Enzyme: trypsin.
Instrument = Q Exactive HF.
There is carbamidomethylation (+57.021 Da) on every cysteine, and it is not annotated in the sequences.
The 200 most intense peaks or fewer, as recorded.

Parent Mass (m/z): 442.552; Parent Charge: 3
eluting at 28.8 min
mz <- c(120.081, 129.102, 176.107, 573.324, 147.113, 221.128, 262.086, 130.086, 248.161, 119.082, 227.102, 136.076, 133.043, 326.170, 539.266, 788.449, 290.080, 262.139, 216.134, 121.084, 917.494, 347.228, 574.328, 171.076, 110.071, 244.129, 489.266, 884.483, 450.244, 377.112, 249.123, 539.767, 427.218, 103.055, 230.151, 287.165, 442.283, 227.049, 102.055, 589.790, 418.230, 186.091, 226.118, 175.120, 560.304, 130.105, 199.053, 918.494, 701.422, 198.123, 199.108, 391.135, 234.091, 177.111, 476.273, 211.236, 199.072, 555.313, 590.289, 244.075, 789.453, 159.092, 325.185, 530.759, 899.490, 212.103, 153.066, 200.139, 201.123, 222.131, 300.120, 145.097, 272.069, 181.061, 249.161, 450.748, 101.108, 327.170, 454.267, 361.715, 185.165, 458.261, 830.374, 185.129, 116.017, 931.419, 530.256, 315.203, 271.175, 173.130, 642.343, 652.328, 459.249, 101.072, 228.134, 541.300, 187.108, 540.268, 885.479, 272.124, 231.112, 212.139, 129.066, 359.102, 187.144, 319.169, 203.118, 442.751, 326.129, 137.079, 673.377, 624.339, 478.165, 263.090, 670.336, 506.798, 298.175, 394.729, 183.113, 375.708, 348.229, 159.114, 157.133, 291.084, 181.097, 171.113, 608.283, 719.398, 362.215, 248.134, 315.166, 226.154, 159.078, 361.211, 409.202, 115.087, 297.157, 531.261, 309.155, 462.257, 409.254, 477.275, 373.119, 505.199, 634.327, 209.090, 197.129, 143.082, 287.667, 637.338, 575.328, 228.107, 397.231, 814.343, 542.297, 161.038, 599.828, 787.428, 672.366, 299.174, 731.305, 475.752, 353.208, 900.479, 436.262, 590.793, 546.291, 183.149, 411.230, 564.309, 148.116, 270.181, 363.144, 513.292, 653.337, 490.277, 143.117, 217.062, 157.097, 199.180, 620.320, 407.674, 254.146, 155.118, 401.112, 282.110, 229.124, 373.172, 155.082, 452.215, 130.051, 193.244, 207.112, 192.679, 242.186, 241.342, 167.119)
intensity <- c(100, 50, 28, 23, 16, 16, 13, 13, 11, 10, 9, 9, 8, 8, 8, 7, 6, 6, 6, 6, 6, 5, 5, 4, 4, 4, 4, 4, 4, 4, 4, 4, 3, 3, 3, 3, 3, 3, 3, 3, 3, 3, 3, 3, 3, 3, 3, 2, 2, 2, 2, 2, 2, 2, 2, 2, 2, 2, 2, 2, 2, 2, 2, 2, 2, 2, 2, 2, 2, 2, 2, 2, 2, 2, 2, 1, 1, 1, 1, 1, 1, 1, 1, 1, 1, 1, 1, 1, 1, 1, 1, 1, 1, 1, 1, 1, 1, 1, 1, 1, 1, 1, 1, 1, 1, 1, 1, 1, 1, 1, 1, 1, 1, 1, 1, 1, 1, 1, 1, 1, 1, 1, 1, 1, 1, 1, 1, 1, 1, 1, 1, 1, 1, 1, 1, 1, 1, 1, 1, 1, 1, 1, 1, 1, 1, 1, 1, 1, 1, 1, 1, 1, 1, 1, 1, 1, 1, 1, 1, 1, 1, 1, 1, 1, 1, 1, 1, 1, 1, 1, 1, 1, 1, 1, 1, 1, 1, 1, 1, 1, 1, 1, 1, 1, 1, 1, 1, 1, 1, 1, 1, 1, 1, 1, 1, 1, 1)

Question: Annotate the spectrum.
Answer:
y1+ +K: 147.113
y2+ +T: 248.161
y3+ +V: 347.228
y4+ +E: 476.273
y5+ +P: 573.324
y5++: 287.165
y6+ +K: 701.422
y7+ +S: 788.449
y7++: 394.729
y8+ +E: 917.494
y8++: 459.249
y9++ +C: 539.266
y10++ +T: 589.790
b2+ +FT: 249.123
y1-H2O+: 129.102
y1-NH3+: 130.086
y2-H2O+: 230.151
y4-H2O+: 458.261
y5-H2O+: 555.313
y8-H2O+: 899.490
y8-H2O++: 450.244
y9-H2O++: 530.256
b2-H2O+: 231.112
a2+: 221.128
internal-VT-CO: 173.130
internal-VT-H2O: 183.113
internal-SK-H2O: 198.123
internal-PE-CO: 199.108
internal-VT: 201.123
internal-PE-H2O: 209.090
internal-SK: 216.134
internal-KP: 226.154
internal-PE: 227.102
internal-TC-CO: 234.091
internal-TC-H2O: 244.075
internal-TC: 262.086
internal-CE-H2O: 272.069
internal-CE: 290.080
internal-PEV: 326.170
internal-CES-H2O: 359.102
internal-CES: 377.112
internal-PEVT: 427.218
internal-KPEV: 454.267
immonium K: 101.108
immonium E: 102.055
immonium F: 120.081
immonium C(cam): 133.043
immonium F iso1: 121.084
y1-H2O+ iso1: 130.105
y1+ iso1: 148.116
a2+ iso1: 222.131
internal-PE iso1: 228.107
internal-TC iso1: 263.090
y5++ iso1: 287.667
internal-CE iso1: 291.084
internal-PEV iso1: 327.170
y3+ iso1: 348.229
y8-H2O++ iso1: 450.748
y4+ iso1: 477.275
y9++ iso1: 539.767
y9++ iso2: 540.268
y5+ iso1: 574.328
y5+ iso2: 575.328
y10++ iso1: 590.289
y10++ iso2: 590.793
y7+ iso1: 789.453
y8+ iso1: 918.494

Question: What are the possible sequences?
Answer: FTCESKPEVTK
Reliability: 0.99